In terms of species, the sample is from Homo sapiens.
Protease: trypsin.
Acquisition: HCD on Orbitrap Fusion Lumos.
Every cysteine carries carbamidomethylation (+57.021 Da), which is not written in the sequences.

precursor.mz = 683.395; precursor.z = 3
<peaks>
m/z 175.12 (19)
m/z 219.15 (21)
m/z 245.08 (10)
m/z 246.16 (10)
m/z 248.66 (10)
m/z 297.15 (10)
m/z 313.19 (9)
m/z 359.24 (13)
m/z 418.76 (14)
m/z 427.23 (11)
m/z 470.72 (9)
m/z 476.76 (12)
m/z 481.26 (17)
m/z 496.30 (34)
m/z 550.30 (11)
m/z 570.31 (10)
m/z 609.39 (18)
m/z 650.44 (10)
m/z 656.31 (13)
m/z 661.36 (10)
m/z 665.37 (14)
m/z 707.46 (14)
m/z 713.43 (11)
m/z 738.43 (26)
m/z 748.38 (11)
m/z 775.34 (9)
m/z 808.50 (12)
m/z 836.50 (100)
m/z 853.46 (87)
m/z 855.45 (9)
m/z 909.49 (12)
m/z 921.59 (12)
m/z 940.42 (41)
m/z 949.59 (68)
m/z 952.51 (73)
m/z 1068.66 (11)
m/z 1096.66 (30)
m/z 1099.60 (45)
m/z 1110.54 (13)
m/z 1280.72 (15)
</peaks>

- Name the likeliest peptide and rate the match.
  1. LLRPAVGEIFVDELHLAR - near certain, 99%

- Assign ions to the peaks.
  175.12 is y1 | 245.08 is DE internal | 246.16 is y2 | 248.66 is y4^2+ | 359.24 is y3 | 418.76 is b8^2+ | 427.23 is y7^2+ | 496.30 is y4 | 550.30 is y9^2+ | 609.39 is y5 | 650.44 is b6 | 707.46 is b7 | 738.43 is y6 | 836.50 is b8 | 853.46 is y7 | 921.59 is a9 | 949.59 is b9 | 1068.66 is a10 | 1096.66 is b10 | 1099.60 is y9

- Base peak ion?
  That's b8 at m/z 836.50, in other words the first 8 residues (LLRPAVGE), charge 1+.